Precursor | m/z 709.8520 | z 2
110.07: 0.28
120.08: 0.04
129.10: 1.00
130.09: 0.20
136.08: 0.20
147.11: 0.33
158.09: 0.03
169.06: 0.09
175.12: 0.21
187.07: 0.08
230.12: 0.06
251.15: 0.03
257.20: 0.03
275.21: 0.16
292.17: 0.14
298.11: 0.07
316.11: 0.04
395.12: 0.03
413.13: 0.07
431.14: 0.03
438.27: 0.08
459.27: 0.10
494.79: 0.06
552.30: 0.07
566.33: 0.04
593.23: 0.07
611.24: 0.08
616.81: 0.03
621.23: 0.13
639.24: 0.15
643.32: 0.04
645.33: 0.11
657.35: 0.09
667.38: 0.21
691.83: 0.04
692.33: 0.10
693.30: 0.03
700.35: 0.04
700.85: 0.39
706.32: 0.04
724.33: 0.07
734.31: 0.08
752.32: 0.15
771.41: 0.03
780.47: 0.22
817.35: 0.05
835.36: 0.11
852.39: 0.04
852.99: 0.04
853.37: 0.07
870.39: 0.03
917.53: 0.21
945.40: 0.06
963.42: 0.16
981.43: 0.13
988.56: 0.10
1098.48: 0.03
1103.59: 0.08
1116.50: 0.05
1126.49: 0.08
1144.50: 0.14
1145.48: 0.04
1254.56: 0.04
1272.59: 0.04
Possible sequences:
  EGEDAHLTQYKK: high, 99%
Molecular formula: C61H95N17O22 | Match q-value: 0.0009 | From protein: Keratin, type I cytoskeletal 17 (KRT17, Q04695) | Protein positions: 389-400 | Neutral mass: 1417.689 Da | Termini: one end was not made by the enzyme
Peaks accounted for: {"110.07": "immonium H", "129.10": "y1-H2O", "130.09": "y1-NH3", "136.08": "immonium Y", "147.11": "y1", "169.06": "b2-H2O", "187.07": "b2", "230.12": "int(TQ)", "251.15": "int(HL)", "257.20": "y2-H2O", "275.21": "y2", "292.17": "int(YK)", "298.11": "b3-H2O", "316.11": "b3", "413.13": "b4-H2O", "431.14": "b4", "438.27": "y3", "459.27": "y7++", "494.79": "y8++", "552.30": "y9++", "566.33": "y4", "611.24": "a6", "616.81": "y10++", "621.23": "b6-H2O", "639.24": "b6", "645.33": "y11++", "667.38": "y5", "700.85": "prec-H2O++", "724.33": "a7", "734.31": "b7-H2O", "752.32": "b7", "780.47": "y6", "835.36": "b8-H2O", "853.37": "b8", "917.53": "y7", "963.42": "b9-H2O", "981.43": "b9", "988.56": "y8", "1103.59": "y9", "1116.50": "a10", "1126.49": "b10-H2O", "1144.50": "b10", "1272.59": "b11"}

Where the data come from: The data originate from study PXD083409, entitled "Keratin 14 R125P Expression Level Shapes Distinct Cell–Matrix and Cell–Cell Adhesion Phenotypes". The sample comes from Homo sapiens. Sample details: material: integrin adhesion complexes from keratinocytes; time: 72 h culture; extract: DTBP-crosslinked integrin adhesion complex isolation, in-gel trypsin digestion. The digest was prepared with trypsin. The instrument used was Q Exactive HF.